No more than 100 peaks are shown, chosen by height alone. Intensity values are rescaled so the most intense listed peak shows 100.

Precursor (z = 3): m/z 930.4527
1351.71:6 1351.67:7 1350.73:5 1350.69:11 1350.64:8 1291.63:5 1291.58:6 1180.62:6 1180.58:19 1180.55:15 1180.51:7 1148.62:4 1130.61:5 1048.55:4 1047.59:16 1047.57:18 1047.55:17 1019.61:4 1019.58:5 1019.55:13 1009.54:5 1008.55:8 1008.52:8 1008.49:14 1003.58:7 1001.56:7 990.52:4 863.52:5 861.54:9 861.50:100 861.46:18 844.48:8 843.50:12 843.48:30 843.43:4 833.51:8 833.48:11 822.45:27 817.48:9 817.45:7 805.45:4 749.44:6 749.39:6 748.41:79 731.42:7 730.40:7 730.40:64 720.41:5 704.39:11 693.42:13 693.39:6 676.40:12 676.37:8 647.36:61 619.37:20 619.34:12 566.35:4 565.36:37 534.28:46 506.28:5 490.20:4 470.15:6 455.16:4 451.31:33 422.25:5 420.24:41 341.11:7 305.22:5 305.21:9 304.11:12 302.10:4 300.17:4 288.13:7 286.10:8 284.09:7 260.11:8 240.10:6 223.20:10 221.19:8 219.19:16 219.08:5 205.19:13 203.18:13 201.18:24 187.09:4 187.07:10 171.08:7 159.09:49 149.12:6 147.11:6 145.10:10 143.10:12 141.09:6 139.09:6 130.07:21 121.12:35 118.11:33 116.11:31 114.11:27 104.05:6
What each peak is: 104.05 [imm(M)], 114.11 [reporter ion], 116.11 [reporter ion], 118.11 [reporter ion], 121.12 [reporter ion], 159.09 [imm(W)], 187.07 [internal GE], 260.11 [internal MQ], 286.10 [internal TSD-H2O], 288.13 [internal WT], 300.17 [internal LW], 302.10 [internal DGE], 304.11 [internal TSD], 420.24 [b1], 451.31 [y1], 506.28 [a2], 534.28 [b2], 565.36 [y2], 619.37 [a3], 647.36 [b3], 676.40 [y3-NH3], 693.42 [y3], 720.41 [a4], 730.40 [b4-H2O], 748.41 [b4], 822.45 [y4], 843.48 [b5-H2O], 844.48 [b5-H2O iso1], 861.50 [b5], 990.52 [y6-H2O], 1008.52 [y6], 1019.58 [a6], 1047.57 [b6], 1130.61 [b7-H2O], 1148.62 [b7], 1180.58 [y8], 1291.58 [y9-NH3], 1350.69 [b9]
Proposed peptides:
1. [+304.2054]-DNLTLWTSDMQGDGEEQNK[+304.2054] 0.99
Theoretical neutral mass: 2788.3435 Da | Precursor error: -2.6 ppm | Backbone bonds with an ion: 14 of 18 | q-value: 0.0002 | Protein match: 14-3-3 domain-containing protein (YWHAE, A0ABI8AMS9) | Residues: 226-244

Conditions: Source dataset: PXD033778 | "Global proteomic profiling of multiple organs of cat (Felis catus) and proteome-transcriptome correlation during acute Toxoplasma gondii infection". The specimen is from Felis catus. Recorded for this sample: time: 7 days post-infection. The proteins underwent trypsin digestion. Acquisition was done on TripleTOF 5600.